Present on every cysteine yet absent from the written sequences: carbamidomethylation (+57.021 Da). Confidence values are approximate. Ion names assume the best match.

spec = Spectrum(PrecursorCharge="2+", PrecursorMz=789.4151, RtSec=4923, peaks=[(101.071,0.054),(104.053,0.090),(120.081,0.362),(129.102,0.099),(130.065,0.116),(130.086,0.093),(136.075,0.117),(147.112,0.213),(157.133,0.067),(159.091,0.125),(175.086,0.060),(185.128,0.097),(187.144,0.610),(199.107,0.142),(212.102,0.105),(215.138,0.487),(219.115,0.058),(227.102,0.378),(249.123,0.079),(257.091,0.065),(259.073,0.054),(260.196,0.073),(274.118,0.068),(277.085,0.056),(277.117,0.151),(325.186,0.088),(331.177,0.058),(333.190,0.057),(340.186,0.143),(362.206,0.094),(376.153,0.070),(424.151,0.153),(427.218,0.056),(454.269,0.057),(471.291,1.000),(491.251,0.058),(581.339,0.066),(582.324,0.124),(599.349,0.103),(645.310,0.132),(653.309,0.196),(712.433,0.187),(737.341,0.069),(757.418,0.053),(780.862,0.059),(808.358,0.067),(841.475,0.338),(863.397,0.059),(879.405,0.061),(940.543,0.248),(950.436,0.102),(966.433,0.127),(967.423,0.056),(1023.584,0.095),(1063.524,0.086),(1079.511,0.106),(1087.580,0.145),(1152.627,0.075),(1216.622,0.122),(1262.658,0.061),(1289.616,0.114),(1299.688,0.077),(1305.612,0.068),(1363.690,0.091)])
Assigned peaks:
* 147.112 = y_1 +K
* 260.196 = y_2 +L
* 471.291 = y_4 +PN
* 599.349 = y_5 +Q
* 712.433 = y_6 +L
* 841.475 = y_7 +E
* 940.543 = y_8 +V
* 1087.580 = y_9 +M[+15.9949]
* 1216.622 = y_10 +E
* 1363.690 = y_11 +F
* 215.138 = b_2 +TL
* 362.206 = b_3 +F
* 491.251 = b_4 +E
* 129.102 = y_1-H2O
* 130.086 = y_1-NH3
* 454.269 = y_4-NH3
* 582.324 = y_5-NH3
* 1023.584 = y_9-CH4SO
* 1152.627 = y_10-CH4SO
* 1299.688 = y_11-CH4SO
* 187.144 = a_2
* 757.418 = precursor-CH4SO 2+
* 212.102 = internal-PN
* 249.123 = internal-FE-CO
* 259.073 = internal-EM[+15.9949]-H2O
* 277.085 = internal-EM[+15.9949]
* 277.117 = internal-FE
* 325.186 = internal-PNL
* 376.153 = internal-EM[+15.9949]V
* 424.151 = internal-FEM[+15.9949]
* 101.071 = imm. Q
* 104.053 = imm. M
* 120.081 = imm. F
Proposed peptide: TLFEM[+15.9949]VELQPNLK
Assignment confidence: firm
Elemental formula: C71H116N16O22S | Mass error: -0.9 ppm | Bonds covered: 10 of 12 | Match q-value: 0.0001 | Measured neutral mass: 1576.816 Da

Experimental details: Sample from Marchantia polymorpha. Recorded for this sample: run type: fraction series; material: thallus with rhizoids; pooled conditions: Tak-1, Tak-2, Mpfer-1, Mpmri-1; extract: strong cation exchange fractionation; fraction: SCX fraction 7. Digestion was done with trypsin. The mass spectrometer used was Q Exactive Plus, with HCD as the fragmentation method.